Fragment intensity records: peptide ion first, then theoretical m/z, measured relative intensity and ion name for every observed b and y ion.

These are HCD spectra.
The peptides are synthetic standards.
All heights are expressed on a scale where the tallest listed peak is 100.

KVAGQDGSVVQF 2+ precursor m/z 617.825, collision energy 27
166.086 | 19 "y(1)"
228.171 | 2 "b(2)"
294.145 | 35 "y(2)"
299.208 | 2 "b(3)"
356.229 | 1 "b(4)"
393.213 | 6 "y(3)"
421.722 | 8 "b(9)^2+"
471.256 | 10 "b(10)^2+"
484.288 | 4 "b(5)"
535.285 | 5 "b(11)^2+"
599.315 | 6 "b(6)"
656.336 | 2 "b(7)"
743.368 | 19 "b(8)"
842.437 | 98 "b(9)"
941.505 | 100 "b(10)"
1069.564 | 16 "b(11)"

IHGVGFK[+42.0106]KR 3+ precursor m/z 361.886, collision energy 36
152.111 | 1 "y(2)^2+"
175.119 | 82 "y(1)"
237.163 | 14 "y(3)^2+"
251.150 | 29 "b(2)"
303.214 | 67 "y(2)"
308.172 | 11 "b(3)"
310.698 | 16 "y(4)^2+"
339.208 | 31 "y(5)^2+"
388.742 | 6 "y(6)^2+"
407.240 | 2 "b(4)"
417.253 | 9 "y(7)^2+"
464.262 | 3 "b(5)"
473.319 | 79 "y(3)"
485.783 | 4 "y(8)^2+"
620.388 | 17 "y(4)"
677.409 | 100 "y(5)"
776.478 | 13 "y(6)"
833.499 | 40 "y(7)"

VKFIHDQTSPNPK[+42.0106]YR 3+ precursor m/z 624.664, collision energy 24
175.119 | 1 "y(1)"
228.171 | 10 "b(2)"
303.174 | 17 "y(4)^2+"
338.182 | 2 "y(2)"
375.239 | 2 "b(3)"
408.722 | 100 "y(6)^2+"
434.737 | 7 "b(7)^2+"
452.238 | 13 "y(7)^2+"
485.261 | 12 "b(8)^2+"
488.323 | 2 "b(4)"
528.777 | 57 "b(9)^2+"
566.791 | 2 "y(9)^2+"
577.304 | 4 "b(10)^2+"
605.341 | 58 "y(4)"
634.325 | 32 "b(11)^2+"
692.834 | 15 "y(11)^2+"
719.383 | 12 "y(5)"
740.409 | 4 "b(6)"
749.376 | 6 "y(12)^2+"
816.436 | 74 "y(6)"
822.910 | 74 "y(13)^2+"
849.436 | 1 "b(14)^2+"
868.468 | 3 "b(7)"
886.958 | 10 "y(14)^2+"
903.468 | 12 "y(7)"
969.515 | 7 "b(8)"
1004.516 | 8 "y(8)"
1056.547 | 40 "b(9)"
1247.601 | 1 "y(10)"
1267.643 | 3 "b(11)"

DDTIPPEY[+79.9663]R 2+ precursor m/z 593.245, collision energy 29
175.119 | 2 "y(1)"
231.061 | 6 "b(2)"
322.626 | 3 "y(4)^2+"
332.109 | 26 "b(3)"
371.152 | 30 "y(5)^2+"
418.149 | 3 "y(2)"
445.193 | 1 "b(4)"
644.244 | 7 "y(4)"
741.297 | 100 "y(5)"
854.381 | 2 "y(6)"

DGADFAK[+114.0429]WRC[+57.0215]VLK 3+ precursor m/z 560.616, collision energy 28
147.113 | 6 "y(1)"
173.056 | 38 "b(2)"
244.093 | 15 "b(3)"
260.197 | 3 "y(2)"
359.120 | 8 "b(4)"
431.242 | 5 "y(6)^2+"
506.188 | 1 "b(5)"
519.296 | 1 "y(4)"
552.311 | 13 "y(7)^2+"
587.829 | 35 "y(8)^2+"
661.364 | 51 "y(9)^2+"
675.397 | 1 "y(5)"
718.877 | 100 "y(10)^2+"
754.396 | 37 "y(11)^2+"
782.906 | 11 "y(12)^2+"
861.476 | 2 "y(6)"

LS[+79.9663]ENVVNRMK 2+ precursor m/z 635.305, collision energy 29
147.113 | 25 "y(1)"
278.153 | 6 "y(2)"
430.742 | 22 "y(7)^2+"
434.254 | 9 "y(3)"
495.263 | 14 "y(8)^2+"
548.297 | 45 "y(4)"
647.366 | 100 "y(5)"
746.434 | 30 "y(6)"
860.477 | 34 "y(7)"

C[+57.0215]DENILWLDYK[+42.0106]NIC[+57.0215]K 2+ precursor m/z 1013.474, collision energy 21
307.143 | 29 "y(2)"
405.107 | 6 "b(3)"
420.228 | 4 "y(3)"
519.150 | 21 "b(4)"
534.270 | 28 "y(4)"
632.234 | 55 "b(5)"
704.376 | 7 "y(5)"
745.319 | 46 "b(6)"
867.439 | 20 "y(6)"
931.398 | 26 "b(7)"
982.466 | 61 "y(7)"
1044.482 | 17 "b(8)"
1095.550 | 68 "y(8)"
1281.630 | 100 "y(9)"
1394.714 | 78 "y(10)"

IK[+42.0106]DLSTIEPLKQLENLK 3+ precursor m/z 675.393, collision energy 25
147.113 | 2 "y(1)"
260.197 | 1 "y(2)"
284.197 | 20 "b(2)"
374.240 | 2 "y(3)"
399.224 | 8 "b(3)"
436.764 | 1 "y(7)^2+"
503.282 | 1 "y(4)"
512.308 | 2 "b(4)"
541.832 | 12 "y(9)^2+"
606.353 | 2 "y(10)^2+"
662.895 | 2 "y(11)^2+"
700.388 | 2 "b(6)"
704.906 | 1 "b(12)^2+"
713.419 | 5 "y(12)^2+"
744.425 | 3 "y(6)"
756.935 | 17 "y(13)^2+"
813.472 | 15 "b(7)"
870.991 | 100 "y(15)^2+"
872.520 | 2 "y(7)"
882.991 | 2 "b(15)^2+"
942.514 | 2 "b(8)"
956.044 | 29 "y(16)^2+"
1082.657 | 7 "y(9)"
1211.699 | 2 "y(10)"

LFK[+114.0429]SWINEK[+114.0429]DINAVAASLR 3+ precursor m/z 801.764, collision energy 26
175.119 | 2 "y(1)"
261.160 | 5 "b(2)"
375.235 | 4 "y(3)"
446.272 | 5 "y(4)"
503.298 | 14 "b(3)"
517.309 | 17 "y(5)"
590.330 | 3 "b(4)"
616.378 | 13 "y(6)"
636.357 | 4 "y(11)^2+"
687.415 | 11 "y(7)"
687.862 | 4 "b(9)^2+"
700.878 | 3 "y(12)^2+"
745.375 | 7 "b(10)^2+"
757.900 | 9 "y(13)^2+"
776.409 | 4 "b(5)"
801.458 | 100 "y(8)"
814.442 | 5 "y(14)^2+"
858.939 | 2 "b(12)^2+"
889.493 | 9 "b(6)"
894.457 | 5 "b(13)^2+"
907.481 | 5 "y(15)^2+"
914.542 | 7 "y(9)"
943.992 | 2 "b(14)^2+"
950.997 | 13 "y(16)^2+"
979.510 | 2 "b(15)^2+"
1003.536 | 3 "b(7)"
1029.569 | 10 "y(10)"
1072.066 | 11 "y(17)^2+"
1132.579 | 2 "b(8)"
1145.601 | 2 "y(18)^2+"
1271.707 | 2 "y(11)"

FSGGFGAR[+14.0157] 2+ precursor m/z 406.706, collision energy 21
189.135 | 1 "y(1)"
232.634 | 1 "y(4)^2+"
235.108 | 35 "b(2)"
317.193 | 12 "y(3)"
333.172 | 4 "y(7)^2+"
349.151 | 3 "b(4)"
464.262 | 7 "y(4)"
496.219 | 1 "b(5)"
521.283 | 11 "y(5)"
578.305 | 100 "y(6)"
665.337 | 53 "y(7)"